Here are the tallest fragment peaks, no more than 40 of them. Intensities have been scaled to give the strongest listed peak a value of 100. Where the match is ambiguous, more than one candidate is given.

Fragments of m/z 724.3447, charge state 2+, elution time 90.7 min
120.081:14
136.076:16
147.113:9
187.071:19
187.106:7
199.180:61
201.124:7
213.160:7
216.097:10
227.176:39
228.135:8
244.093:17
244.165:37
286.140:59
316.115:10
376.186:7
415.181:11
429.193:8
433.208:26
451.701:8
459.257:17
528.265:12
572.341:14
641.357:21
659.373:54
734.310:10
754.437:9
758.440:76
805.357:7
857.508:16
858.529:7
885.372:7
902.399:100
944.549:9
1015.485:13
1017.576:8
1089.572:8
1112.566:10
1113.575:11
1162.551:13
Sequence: DAVFIPAGWDNDK
Estimated confidence: 99%
Chemical formula: C66H94N16O21; Calculated mass: 1446.6779 Da; Precursor error: -2.1 ppm; Bond coverage: 7 of 12; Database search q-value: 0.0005; Taxon: Rattus norvegicus
Peak assignments: 147.113 (y1), 376.186 (y3), 734.310 (y6), 902.399 (y8), 451.701 (y8(2+)), 1015.485 (y9), 1162.551 (y10), 187.071 (b2), 286.140 (b3), 433.208 (b4), 885.372 (y8-NH3), 120.081 (immonium F)

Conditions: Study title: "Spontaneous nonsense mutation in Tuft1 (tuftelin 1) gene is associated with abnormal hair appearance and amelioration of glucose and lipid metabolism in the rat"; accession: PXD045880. Taxon: Rattus norvegicus. Sample conditions: strain: BXH6 recombinant inbred; material: liver; genotype: wild type. Protein digestion was performed with trypsin. Instrument: Orbitrap Exploris 480; fragmentation: HCD.